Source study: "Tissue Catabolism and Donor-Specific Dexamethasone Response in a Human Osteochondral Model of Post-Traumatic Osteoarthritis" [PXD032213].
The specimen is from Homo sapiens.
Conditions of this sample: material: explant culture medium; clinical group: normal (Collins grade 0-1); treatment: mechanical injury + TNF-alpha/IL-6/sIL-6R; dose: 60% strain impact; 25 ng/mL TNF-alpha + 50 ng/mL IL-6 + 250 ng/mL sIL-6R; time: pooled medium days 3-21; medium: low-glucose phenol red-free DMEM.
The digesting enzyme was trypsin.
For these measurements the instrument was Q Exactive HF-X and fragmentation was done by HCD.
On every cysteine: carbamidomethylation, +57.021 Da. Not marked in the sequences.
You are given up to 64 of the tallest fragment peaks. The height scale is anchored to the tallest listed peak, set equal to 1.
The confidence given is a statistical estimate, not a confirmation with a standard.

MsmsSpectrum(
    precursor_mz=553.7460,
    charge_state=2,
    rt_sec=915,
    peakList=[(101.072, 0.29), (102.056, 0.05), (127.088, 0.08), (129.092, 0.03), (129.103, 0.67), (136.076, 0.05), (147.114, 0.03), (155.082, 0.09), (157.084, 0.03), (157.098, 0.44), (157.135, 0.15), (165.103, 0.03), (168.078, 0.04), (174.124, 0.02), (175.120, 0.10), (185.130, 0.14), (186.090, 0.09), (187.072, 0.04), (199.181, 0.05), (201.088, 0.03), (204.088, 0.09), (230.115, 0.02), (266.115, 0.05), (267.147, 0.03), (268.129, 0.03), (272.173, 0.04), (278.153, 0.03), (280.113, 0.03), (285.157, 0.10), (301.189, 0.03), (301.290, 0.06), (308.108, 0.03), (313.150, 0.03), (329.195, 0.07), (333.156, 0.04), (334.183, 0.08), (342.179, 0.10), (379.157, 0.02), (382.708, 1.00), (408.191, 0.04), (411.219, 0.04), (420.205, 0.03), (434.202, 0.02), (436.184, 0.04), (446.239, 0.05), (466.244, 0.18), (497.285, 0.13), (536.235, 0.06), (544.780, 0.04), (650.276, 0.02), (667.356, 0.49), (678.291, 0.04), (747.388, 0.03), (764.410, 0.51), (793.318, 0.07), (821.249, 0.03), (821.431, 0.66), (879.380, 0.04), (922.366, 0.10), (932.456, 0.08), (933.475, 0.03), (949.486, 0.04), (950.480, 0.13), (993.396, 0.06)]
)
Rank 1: LAEDEEMNR
Certainty: 0.85
Runners-up: other (0.15)
Formula: C43H71N13O19S | Share of listed intensity explained: 10% | Bond coverage: 6 of 8 | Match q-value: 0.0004 | Precursor neutral mass: 1105.477 Da
Annotation: 157.135 = a2, 185.130 = b2, 922.366 = y7, 175.120 = y1, 793.318 = y6, 993.396 = y8, 102.056 = Imm-E, 678.291 = y5, 420.205 = y3